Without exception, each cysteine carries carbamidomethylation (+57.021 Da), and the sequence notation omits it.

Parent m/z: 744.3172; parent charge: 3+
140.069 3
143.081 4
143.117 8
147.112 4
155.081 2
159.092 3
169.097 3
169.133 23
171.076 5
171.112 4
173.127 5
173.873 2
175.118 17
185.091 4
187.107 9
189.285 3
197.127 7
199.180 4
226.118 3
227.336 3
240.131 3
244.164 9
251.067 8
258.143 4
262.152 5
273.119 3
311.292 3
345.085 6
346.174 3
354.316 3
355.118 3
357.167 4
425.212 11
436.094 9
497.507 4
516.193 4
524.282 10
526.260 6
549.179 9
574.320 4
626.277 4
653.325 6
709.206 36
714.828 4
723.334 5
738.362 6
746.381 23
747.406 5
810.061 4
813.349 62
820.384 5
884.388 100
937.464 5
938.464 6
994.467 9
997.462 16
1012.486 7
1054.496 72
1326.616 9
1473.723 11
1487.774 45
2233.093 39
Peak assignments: 175.118 = y1 +R; 425.212 = y3 +SY; 524.282 = y4 +V; 653.325 = y5 +E; 813.349 = y6 +C; 884.388 = y7 +A; 997.462 = y8 +L; 1054.496 = y9 +G; 1326.616 = y12 +GSQ; 436.094 = b3 +CDC; 549.179 = b4 +I; 709.206 = b5 +C; 143.117 = internal GL-CO; 169.097 = internal VS-H2O; 169.133 = internal PV-CO; 171.112 = internal GL; 187.107 = internal VS; 197.127 = internal PV; 273.119 = internal GSQ; 526.260 = internal PVGSQG
Proposed sequence: CDCICPVGSQGLACEVSYR (0.99)
Calculated monoisotopic mass: 2229.9275 Da; Protein match: Complement component C8 beta chain (C8B, P07358); Observed mass: 2229.930 Da

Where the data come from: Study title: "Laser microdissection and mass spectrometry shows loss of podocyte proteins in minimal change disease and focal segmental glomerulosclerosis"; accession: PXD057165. Sample organism: Homo sapiens. Observational proteomic study comparing podocyte proteins in laser-microdissected glomeruli from kidney biopsies of adults with minimal change disease and primary focal segmental glomerulosclerosis against membranous nephropathy (proteinuric control) and time-zero kidney transplant biopsies (nonproteinuric control). Each case was processed and analysed separately by label-free LC-MS/MS. Sample details: material: kidney glomeruli (laser-microdissected, FFPE biopsy); clinical group: control (time zero kidney transplant). Digestion protease: trypsin. The data come from Q Exactive.